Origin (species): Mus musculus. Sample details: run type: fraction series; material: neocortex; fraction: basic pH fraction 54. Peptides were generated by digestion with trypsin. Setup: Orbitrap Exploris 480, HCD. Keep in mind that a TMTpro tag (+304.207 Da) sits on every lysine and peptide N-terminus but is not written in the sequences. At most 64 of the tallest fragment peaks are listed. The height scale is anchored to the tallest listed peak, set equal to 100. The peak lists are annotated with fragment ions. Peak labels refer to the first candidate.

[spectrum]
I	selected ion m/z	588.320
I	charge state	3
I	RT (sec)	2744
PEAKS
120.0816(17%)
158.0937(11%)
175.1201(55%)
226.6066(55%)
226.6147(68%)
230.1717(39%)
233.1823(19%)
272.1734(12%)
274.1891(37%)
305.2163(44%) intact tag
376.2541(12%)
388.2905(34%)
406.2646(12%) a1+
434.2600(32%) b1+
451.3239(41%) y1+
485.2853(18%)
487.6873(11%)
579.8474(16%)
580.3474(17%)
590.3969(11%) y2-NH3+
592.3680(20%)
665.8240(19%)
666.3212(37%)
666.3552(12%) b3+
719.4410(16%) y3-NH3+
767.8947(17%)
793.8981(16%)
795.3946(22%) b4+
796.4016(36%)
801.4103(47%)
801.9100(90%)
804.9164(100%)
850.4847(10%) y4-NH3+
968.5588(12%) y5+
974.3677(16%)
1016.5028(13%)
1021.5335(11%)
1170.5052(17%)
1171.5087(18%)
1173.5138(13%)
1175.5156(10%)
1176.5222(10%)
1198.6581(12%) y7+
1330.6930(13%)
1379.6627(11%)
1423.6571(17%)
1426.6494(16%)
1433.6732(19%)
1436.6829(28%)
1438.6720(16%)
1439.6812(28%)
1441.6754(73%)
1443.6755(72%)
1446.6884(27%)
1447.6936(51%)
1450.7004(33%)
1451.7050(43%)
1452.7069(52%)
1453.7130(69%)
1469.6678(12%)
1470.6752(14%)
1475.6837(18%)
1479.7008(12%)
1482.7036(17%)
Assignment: EMTETMERK
Match probability: 90%
Competing matches: -
Calculated mass: 1761.9250 Da
Intensity explained: 13%
Source protein: Unconventional myosin-Va (Myo5a, Q99104)
Protein positions: 1051-1059
Measured neutral mass: 1761.938 Da